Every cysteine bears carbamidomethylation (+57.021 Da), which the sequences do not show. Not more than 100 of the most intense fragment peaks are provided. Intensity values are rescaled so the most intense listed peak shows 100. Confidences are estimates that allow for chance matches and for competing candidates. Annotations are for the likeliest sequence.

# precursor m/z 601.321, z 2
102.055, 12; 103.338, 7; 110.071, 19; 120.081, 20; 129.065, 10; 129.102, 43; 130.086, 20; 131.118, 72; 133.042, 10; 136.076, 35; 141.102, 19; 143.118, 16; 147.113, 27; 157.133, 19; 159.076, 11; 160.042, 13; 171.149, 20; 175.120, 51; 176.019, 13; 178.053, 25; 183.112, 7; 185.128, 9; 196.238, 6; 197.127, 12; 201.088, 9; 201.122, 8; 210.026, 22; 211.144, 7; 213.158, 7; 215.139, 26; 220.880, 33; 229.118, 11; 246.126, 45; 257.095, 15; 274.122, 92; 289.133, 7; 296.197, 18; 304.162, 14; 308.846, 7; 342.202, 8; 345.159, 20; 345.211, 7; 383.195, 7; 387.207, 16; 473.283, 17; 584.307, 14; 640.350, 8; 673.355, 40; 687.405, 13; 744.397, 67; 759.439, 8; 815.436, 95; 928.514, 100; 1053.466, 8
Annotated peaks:
- 175.120: y(1)
- 473.283: y(5)
- 673.355: y(7)
- 744.397: y(8)
- 815.436: y(9)
- 928.514: y(10)
- 274.122: b(2)
- 387.207: b(3)
- 584.307: y(6)-H2O
- 246.126: a(2)
- 129.065: internal AG
- 157.133: internal LA-CO
- 185.128: internal LA
- 201.088: internal AE
- 345.159: internal CLA
- 102.055: imm E
- 133.042: imm C(cam)
Interpretation: LCLAAAEIAGGR
Probability correct: 0.99
Mods: only the fixed ones; Chemical formula: C50H88N16O16S; Calculated mass: 1200.6285 Da; Matched intensity: 50%; Cleavages seen: 6 of 11; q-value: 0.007; Order not fixed by the main ion series: L1-C2, A6-E7, I8-G11

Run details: Protease for the digest: trypsin. These spectra were measured on Orbitrap Fusion. Fragment m/z values are singly charged equivalents where a charge could be assigned, and as recorded otherwise.